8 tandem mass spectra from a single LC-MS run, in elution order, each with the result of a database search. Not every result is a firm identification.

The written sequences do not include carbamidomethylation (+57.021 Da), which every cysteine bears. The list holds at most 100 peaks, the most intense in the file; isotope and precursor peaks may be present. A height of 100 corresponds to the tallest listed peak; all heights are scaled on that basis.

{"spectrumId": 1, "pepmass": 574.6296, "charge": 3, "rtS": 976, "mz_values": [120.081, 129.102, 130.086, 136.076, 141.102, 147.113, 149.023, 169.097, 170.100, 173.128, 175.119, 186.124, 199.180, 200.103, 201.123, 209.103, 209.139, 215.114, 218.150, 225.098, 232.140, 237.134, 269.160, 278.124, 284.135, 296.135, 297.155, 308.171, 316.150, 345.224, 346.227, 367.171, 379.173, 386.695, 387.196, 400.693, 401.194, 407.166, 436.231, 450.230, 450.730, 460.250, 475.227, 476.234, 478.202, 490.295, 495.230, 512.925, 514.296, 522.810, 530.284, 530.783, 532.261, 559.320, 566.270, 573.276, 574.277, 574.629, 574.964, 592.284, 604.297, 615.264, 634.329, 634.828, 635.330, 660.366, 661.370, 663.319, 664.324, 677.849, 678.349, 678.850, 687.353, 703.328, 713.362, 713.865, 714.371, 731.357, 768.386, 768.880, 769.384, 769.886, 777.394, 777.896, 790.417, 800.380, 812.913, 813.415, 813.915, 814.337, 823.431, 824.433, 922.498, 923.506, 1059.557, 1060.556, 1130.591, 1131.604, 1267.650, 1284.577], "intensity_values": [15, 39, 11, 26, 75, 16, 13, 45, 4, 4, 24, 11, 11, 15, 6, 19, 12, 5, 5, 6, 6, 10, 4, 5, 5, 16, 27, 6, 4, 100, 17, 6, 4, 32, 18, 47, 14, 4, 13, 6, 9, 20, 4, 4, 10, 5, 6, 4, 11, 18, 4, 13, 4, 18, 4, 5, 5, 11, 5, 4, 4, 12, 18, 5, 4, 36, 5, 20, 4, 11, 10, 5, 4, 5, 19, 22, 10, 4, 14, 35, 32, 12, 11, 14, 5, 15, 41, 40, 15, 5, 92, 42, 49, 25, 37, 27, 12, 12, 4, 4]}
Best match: unassigned
Neutral mass: 1720.867 Da

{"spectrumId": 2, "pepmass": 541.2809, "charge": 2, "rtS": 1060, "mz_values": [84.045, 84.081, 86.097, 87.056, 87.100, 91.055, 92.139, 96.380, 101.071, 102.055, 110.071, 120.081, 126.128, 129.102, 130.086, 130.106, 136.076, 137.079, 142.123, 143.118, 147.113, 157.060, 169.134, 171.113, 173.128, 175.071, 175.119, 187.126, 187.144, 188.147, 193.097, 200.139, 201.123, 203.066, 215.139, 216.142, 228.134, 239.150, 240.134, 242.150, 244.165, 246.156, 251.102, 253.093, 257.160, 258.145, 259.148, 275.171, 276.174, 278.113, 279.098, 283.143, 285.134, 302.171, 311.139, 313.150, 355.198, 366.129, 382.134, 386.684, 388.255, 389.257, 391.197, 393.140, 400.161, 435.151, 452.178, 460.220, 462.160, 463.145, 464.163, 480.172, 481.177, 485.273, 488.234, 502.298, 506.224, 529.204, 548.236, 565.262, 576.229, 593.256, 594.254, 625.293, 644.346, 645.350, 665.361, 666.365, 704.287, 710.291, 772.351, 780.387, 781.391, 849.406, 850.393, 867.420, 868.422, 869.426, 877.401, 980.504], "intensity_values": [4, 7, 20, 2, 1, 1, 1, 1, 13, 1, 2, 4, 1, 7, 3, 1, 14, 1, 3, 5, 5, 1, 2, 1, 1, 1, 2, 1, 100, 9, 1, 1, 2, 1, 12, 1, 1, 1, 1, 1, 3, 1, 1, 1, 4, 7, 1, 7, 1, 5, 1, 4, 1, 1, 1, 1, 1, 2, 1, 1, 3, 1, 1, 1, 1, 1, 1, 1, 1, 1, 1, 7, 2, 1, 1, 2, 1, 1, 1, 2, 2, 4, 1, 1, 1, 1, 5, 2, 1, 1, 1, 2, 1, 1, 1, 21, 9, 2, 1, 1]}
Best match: ITSIQYNDK
Conf.: 35%
Neutral mass: 1080.547 Da
Peak labels: 147.113 is y1 | 780.387 is y6 | 867.420 is y7 | 215.139 is b2 | 302.171 is b3 | 129.102 is y1-H2O | 130.086 is y1-NH3 | 849.406 is y7-H2O | 850.393 is y7-NH3 | 187.144 is a2 | 173.128 is int(SI-CO) | 201.123 is int(SI) | 242.150 is int(IQ) | 278.113 is int(YN) | 393.140 is int(YND) | 84.045 is imm. Q-NH3 | 84.081 is imm. K-NH3 | 86.097 is imm. L/I | 87.056 is imm. N | 101.071 is imm. Q | 136.076 is imm. Y | 87.100 is imm. L/I iso1 | 130.106 is y1-H2O iso1 | 137.079 is imm. Y iso1 | 188.147 is a2 iso1 | 216.142 is b2 iso1 | 781.391 is y6 iso1 | 868.422 is y7 iso1 | 869.426 is y7 iso2

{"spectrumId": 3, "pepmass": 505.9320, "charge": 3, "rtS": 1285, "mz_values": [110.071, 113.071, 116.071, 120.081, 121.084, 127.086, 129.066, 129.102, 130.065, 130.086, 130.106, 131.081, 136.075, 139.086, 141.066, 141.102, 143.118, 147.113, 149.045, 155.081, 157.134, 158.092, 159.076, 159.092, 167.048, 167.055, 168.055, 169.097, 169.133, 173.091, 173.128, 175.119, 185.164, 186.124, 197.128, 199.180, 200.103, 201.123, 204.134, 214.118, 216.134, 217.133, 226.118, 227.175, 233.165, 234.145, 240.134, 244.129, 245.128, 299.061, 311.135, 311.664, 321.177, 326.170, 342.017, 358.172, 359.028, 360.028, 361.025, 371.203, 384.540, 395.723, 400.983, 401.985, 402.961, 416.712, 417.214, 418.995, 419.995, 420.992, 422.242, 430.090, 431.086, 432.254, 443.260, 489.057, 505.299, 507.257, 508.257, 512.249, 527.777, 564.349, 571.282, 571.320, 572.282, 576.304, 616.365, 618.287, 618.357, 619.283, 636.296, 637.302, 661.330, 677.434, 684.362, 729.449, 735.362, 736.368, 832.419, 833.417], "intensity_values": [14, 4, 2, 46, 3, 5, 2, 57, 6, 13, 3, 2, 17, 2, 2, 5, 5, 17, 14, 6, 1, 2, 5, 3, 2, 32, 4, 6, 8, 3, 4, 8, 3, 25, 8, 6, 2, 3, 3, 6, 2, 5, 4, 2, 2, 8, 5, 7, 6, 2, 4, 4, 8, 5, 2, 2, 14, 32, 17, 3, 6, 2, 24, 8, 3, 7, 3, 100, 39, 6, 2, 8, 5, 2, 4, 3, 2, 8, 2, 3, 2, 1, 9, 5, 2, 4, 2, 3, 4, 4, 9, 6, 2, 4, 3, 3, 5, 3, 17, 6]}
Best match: NVDKNIPVEWSSK
Conf.: 98%
Molecular formula: C67H106N18O22; Mass error: +0.8 ppm; Bonds covered: 8 of 12; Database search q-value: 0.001; Neutral mass: 1514.774 Da
Peak labels: 147.113 is y1 | 234.145 is y2 | 321.177 is y3 | 636.296 is y5 | 735.362 is y6 | 832.419 is y7 | 416.712 is y7²⁺ | 214.118 is b2 | 571.282 is b5 | 684.362 is b6 | 129.102 is y1-H2O | 130.086 is y1-NH3 | 216.134 is y2-H2O | 245.128 is y4-H2O²⁺ | 618.287 is y5-H2O | 311.135 is b3-H2O | 186.124 is a2 | 326.170 is int(PVE) | 358.172 is int(DKN) | 512.249 is int(PVEW) | 159.092 is imm. W | 130.106 is y1-H2O iso1 | 417.214 is y7²⁺ iso1 | 572.282 is b5 iso1 | 637.302 is y5 iso1 | 736.368 is y6 iso1 | 833.417 is y7 iso1

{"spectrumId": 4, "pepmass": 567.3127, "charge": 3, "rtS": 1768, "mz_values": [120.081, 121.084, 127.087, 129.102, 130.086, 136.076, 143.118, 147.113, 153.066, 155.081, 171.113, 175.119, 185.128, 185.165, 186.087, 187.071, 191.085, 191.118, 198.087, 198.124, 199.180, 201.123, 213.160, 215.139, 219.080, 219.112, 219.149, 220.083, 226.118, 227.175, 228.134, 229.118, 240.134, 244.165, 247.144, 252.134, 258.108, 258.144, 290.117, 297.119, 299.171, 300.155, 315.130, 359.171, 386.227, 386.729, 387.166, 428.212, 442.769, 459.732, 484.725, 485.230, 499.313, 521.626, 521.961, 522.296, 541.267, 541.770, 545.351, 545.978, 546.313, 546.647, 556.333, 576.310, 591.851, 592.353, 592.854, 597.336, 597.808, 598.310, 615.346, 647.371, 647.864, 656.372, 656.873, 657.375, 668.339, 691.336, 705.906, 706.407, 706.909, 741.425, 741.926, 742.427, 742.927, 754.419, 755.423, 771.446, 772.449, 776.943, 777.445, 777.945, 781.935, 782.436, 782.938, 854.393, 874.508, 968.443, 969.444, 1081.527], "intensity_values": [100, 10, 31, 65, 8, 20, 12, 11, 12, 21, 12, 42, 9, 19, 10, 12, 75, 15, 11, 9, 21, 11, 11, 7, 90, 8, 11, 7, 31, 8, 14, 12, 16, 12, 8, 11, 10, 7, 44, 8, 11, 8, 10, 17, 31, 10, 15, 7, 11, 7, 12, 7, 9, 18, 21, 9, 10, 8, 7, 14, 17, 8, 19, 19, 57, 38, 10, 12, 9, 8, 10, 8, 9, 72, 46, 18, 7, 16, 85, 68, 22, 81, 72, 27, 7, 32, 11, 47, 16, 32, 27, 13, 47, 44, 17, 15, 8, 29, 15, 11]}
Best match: none found
Neutral mass: 1698.916 Da

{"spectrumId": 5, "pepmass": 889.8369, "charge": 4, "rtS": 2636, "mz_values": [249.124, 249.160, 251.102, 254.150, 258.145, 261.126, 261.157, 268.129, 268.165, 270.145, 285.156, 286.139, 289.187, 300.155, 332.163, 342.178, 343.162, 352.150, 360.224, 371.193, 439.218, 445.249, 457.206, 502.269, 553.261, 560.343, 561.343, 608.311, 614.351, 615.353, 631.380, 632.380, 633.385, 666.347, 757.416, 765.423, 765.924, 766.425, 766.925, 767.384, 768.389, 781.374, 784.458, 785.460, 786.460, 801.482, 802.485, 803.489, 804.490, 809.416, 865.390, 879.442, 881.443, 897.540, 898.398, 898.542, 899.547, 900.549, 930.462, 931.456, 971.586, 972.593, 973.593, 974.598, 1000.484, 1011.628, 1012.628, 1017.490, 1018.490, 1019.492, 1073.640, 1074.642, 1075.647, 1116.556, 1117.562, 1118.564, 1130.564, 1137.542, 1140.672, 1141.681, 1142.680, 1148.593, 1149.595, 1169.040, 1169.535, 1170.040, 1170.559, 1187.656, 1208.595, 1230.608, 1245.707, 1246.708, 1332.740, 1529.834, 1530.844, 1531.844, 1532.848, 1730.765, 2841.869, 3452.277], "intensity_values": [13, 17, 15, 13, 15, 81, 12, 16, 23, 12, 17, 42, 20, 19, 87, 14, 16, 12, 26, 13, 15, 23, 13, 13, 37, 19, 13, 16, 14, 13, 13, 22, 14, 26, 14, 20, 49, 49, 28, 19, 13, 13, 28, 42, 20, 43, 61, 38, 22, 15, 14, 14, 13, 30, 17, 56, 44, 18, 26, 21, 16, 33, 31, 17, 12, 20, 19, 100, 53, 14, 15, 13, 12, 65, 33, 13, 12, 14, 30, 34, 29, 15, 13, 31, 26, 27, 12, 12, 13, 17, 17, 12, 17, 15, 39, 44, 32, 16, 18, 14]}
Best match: no peptide assigned
Neutral mass: 3555.318 Da
Seems to contain ions of: GLLKEGSVIIEPTSGNTGIGLASIAAAK (3+, m/z 889.84): 289.187 is y3 | 360.224 is y4 | 560.343 is y6 | 631.380 is y7 | 784.458 is b8 | 801.482 is y9 | 897.540 is b9 | 971.586 is y11

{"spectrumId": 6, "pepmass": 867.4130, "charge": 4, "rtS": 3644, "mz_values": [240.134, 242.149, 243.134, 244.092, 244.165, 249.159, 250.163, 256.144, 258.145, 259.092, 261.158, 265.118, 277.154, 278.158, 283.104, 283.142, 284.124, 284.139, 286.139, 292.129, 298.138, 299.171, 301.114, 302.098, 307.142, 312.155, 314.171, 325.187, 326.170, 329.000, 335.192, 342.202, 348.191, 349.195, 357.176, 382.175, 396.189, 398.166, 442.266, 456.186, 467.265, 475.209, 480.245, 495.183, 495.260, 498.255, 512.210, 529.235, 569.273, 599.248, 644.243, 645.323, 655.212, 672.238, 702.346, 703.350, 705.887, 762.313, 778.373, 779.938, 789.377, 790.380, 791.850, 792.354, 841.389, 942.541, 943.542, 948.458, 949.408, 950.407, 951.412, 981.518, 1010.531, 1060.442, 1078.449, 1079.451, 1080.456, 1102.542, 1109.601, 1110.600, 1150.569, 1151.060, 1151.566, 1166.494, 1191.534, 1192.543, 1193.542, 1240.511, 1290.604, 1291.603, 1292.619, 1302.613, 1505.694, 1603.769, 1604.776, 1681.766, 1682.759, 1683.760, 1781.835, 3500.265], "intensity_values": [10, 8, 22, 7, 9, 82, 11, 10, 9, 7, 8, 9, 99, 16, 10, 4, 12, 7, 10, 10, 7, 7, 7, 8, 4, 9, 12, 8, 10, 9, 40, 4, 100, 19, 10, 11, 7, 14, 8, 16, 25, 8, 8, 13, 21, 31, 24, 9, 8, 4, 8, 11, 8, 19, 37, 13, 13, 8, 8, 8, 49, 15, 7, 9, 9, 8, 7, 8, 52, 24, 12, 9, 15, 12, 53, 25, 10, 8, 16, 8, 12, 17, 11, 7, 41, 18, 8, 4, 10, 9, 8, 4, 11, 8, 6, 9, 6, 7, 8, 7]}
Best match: unknown
Neutral mass: 3465.623 Da
Seems to contain ions of: IYAFPDANNCPWGDLKVDVVLECSGFYTSK (4+, m/z 867.16): 277.154 is b2 | 335.192 is y3 | 348.191 is b3 | 495.260 is b4 | 498.255 is y4 | 645.323 is y5 | 702.346 is y6 | 778.373 is b7 | 789.377 is y7 | 949.408 is y8 | 1078.449 is y9 | 1166.494 is b10 | 1191.534 is y10 | 1290.604 is y11 | 1603.769 is y14

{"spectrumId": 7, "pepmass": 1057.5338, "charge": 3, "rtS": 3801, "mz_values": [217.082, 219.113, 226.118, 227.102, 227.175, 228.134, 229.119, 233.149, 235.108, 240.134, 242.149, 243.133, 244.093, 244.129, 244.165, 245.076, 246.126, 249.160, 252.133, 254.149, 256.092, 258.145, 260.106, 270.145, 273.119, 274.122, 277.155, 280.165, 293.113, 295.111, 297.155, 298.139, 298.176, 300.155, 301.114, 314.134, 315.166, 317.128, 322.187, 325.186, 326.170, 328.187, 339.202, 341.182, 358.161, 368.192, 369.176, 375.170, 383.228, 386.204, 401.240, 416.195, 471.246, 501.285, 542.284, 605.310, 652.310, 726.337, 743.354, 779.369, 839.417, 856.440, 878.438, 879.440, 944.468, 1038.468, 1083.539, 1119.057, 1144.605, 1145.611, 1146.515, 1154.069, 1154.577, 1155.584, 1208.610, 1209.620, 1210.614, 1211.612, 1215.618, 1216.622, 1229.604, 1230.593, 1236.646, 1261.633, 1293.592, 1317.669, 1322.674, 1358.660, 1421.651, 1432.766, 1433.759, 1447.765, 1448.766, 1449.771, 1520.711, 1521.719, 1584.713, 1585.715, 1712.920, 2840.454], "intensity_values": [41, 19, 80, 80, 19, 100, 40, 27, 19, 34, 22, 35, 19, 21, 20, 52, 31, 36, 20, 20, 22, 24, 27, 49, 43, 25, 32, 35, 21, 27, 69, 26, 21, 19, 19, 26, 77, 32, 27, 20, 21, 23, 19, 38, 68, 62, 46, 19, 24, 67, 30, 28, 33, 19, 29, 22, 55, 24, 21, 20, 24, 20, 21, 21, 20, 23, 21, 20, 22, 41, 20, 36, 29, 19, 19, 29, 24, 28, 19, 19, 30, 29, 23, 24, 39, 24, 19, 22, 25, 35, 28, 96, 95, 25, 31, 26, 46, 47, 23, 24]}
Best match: LNSAIDELLADGTVKEISEKYFGMDVSQP as its M+1 isotope
Conf.: 90%
Molecular formula: C139H221N33O49S; Bonds covered: 6 of 28; Neutral mass: 3169.580 Da (M+1 peak)
Peak labels: 244.129 is y2 | 228.134 is b2 | 315.166 is b3 | 386.204 is b4 | 743.354 is b7 | 856.440 is b8 | 226.118 is y2-H2O | 227.102 is y2-NH3 | 314.134 is y3-NH3 | 297.155 is b3-H2O | 298.139 is b3-NH3 | 368.192 is b4-H2O | 369.176 is b4-NH3 | 839.417 is b8-NH3 | 240.134 is int(GTV-H2O) | 244.093 is int(ADG) | 258.145 is int(GTV) | 273.119 is int(NSA) | 300.155 is int(AID) | 358.161 is int(IDE) | 471.246 is int(IDEL)

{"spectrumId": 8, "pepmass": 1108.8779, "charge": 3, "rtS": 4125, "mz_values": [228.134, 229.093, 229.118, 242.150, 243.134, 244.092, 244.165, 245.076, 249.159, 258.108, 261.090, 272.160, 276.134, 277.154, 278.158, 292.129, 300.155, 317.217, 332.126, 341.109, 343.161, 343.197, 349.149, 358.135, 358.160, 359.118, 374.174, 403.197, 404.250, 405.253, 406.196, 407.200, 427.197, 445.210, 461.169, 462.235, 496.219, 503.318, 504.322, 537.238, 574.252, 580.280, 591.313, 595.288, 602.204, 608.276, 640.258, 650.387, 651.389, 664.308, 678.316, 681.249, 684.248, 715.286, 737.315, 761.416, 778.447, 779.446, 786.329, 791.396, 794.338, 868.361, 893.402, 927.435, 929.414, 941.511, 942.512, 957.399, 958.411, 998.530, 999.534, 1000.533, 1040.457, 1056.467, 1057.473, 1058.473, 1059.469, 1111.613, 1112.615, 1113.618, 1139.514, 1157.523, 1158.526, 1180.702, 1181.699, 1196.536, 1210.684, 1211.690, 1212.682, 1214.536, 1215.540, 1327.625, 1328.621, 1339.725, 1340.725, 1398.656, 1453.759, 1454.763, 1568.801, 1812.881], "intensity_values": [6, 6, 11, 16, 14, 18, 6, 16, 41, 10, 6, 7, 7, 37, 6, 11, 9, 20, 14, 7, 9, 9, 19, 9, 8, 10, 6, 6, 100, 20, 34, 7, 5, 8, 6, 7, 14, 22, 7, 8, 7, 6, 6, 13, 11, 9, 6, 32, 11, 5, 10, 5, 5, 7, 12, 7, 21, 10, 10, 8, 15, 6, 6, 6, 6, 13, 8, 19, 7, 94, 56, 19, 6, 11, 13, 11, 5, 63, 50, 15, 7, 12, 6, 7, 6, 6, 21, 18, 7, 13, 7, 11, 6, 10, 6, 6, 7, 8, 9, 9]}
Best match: no reliable match
Neutral mass: 3323.612 Da

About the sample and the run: Taxon: Roseburia intestinalis L1-82. Sample conditions: strain: L1-82; genome: PRJNA30005; medium: YCFA with 0.5% glucose; time: mid-exponential phase. Cleaved with trypsin. Instrument: Q Exactive, HCD.